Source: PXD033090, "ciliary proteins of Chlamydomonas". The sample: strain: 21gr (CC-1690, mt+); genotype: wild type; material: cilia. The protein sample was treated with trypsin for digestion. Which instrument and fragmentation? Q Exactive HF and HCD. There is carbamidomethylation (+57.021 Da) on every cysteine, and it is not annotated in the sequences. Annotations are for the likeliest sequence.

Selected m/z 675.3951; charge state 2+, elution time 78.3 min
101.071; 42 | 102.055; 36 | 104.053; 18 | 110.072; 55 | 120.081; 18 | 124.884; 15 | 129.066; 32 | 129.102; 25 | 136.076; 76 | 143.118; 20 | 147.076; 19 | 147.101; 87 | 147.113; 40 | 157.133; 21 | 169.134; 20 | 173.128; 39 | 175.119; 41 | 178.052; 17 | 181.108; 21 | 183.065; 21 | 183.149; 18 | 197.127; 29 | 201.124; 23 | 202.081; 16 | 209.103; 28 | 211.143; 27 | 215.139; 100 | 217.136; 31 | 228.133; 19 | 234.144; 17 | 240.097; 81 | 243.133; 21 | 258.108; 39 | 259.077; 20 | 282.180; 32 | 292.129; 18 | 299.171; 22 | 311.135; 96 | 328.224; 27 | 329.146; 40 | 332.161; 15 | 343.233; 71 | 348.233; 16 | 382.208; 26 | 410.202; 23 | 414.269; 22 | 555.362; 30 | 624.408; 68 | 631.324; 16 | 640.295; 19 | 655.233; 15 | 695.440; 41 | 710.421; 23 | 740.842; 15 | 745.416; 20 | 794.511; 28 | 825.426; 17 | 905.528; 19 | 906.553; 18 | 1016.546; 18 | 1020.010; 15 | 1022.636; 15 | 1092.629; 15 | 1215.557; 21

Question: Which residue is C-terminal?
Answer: Lysine (K).

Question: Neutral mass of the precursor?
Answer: Neutral mass = 2 × (m/z − 1.00728) = 1348.776 Da.

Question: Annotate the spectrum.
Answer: y1 at 147.113, y3 at 343.233, y4 at 414.269, y6 at 624.408, y7 at 695.440, y8 at 794.511, b2 at 258.108, b3 at 329.146, y1-H2O at 129.102, b2-H2O at 240.097, b3-H2O at 311.135, b4-H2O at 410.202, a1 at 102.055, internal APL at 282.180, internal QAV at 299.171, Q immonium at 101.071

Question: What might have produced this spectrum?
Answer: EQAVQVAPLAPVK (99%)

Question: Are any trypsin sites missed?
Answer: No.

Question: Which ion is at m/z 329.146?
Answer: m/z 329.146 is labelled b3, which refers to the first 3 residues (EQA), charge 1+.

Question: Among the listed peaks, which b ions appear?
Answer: b2 and b3.